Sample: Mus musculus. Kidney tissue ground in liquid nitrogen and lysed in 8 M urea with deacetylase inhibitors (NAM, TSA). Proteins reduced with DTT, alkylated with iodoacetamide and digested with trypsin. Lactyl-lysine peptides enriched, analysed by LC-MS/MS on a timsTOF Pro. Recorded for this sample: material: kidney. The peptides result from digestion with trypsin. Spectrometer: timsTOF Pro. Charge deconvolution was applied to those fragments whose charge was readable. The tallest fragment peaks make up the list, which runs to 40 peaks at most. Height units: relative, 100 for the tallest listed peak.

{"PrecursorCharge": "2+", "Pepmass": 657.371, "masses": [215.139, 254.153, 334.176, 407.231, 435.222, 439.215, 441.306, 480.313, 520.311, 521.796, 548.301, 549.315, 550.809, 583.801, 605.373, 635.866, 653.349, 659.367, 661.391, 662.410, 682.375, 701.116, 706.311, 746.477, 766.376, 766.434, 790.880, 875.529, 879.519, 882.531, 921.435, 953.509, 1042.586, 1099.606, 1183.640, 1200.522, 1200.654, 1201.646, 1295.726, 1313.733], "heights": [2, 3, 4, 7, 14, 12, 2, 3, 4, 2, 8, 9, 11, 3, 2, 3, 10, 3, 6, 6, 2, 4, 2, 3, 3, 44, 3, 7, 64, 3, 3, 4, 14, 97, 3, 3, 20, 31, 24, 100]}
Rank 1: ITGYIIK[hydroxyisobutyryl]YEK - 0.90
Modified residues: hydroxyisobutyrylation on K7
Elemental formula: C63H100N12O18
Intensity explained: 77%
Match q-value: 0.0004
Organism: Mus musculus
Residues the ladder does not order: Y8-K10
Peak labels: 215.14 b2; 254.15 b3-H2O; 334.18 int. GYI; 407.23 a4; 435.22 b4; 439.22 y3; 441.31 int. IIK[hydroxyisobutyryl]; 520.31 a5; 521.80 y7++; 548.30 b5; 653.35 y4; 661.39 b6; 766.43 y5; 875.53 b7; 879.52 y6; 1042.59 y7; 1099.61 y8; 1183.64 y9-NH3; 1200.65 y9; 1313.73 precursor